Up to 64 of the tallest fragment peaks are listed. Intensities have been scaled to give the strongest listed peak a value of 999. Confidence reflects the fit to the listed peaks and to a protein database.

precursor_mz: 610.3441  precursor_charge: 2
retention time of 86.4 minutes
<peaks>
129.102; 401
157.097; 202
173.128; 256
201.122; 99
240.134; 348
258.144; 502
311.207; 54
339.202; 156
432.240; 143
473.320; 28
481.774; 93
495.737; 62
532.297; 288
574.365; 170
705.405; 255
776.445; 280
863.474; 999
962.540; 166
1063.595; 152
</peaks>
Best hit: GVTVSAMTGLRK (secure, 99%)
Modifications: none | Elemental formula: C51H94N16O16S | Error: -1.5 ppm | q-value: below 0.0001 | Source protein: Large ribosomal subunit protein uL10 (rplJ, Q88QP3) | Precursor neutral mass: 1218.674 Da
Peak labels:
ion	m/z
y8	863.47
b3	258.14
a2	129.10
b3-18	240.13
y10^2+	532.30
y7	776.45
int VT-28	173.13
y6	705.41
b2	157.10
y5	574.37
y9	962.54
b4-18	339.20
y10	1063.60
y8^2+	432.24
int VT	201.12
y9^2+	481.77
y4	473.32

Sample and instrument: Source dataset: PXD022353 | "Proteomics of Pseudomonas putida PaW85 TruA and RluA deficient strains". Organism(s): Pseudomonas putida KT2440. Experimental condition: strain: PaW85 (KT2440 isogenic); material: whole cells; genotype: wild type; medium: M9 glucose + casamino acids; time: mid-log phase. The proteins underwent trypsin digestion. Acquisition was done on LTQ Orbitrap XL.